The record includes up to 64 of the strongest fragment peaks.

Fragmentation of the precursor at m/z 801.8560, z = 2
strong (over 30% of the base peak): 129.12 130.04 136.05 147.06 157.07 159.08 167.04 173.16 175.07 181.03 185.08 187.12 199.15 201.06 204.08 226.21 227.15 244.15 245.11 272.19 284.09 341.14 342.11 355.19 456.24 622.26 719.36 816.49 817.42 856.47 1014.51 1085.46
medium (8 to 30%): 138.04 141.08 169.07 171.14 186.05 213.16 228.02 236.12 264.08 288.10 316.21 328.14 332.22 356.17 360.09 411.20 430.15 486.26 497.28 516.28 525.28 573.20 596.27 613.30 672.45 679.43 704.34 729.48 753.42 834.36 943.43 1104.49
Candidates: {"SLDEDEPPPS(+79.97)PLAR": "99%"}
Modified residues: phosphorylation on S10 | Error: +0.0 ppm | Share of listed intensity explained: 23% | Bond coverage: 4 of 13 | Organism: Mus musculus | Observed mass: 1601.697 Da | Order taken from the database: S1-L2, E4-S10, P11-A13
Fragment assignments: {"y1-H2O": 157.07, "a2": 173.16, "y1": 175.07, "b2": 201.06, "a3": 288.10, "b3": 316.21, "y3-H2O": 341.14, "y4": 456.24, "y5-H3PO4": 525.28, "y6-H3PO4": 622.26, "y7-H3PO4": 719.36, "y8-H3PO4": 816.49}

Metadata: The sample material stems from Mus musculus. Run on Orbitrap Fusion Lumos. Fragment tolerance: 0.5 m/z.